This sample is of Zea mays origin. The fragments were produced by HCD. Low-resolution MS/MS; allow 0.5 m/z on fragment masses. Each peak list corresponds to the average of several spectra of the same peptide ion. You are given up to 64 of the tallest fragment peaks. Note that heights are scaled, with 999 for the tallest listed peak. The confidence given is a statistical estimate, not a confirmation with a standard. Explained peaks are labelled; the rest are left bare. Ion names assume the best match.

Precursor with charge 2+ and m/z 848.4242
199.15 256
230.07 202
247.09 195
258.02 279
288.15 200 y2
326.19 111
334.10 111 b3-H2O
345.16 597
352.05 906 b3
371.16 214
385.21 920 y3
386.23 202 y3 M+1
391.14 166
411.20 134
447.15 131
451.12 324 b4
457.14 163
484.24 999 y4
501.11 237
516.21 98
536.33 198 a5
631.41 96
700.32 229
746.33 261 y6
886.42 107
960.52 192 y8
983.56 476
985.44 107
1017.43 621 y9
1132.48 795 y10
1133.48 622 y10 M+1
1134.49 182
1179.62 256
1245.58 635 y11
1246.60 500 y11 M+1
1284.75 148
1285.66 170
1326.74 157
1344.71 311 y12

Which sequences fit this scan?
GFM[Oxidation]VLDGDVFDVPIR
Confidence: 0.99

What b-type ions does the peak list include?
b3 and b4.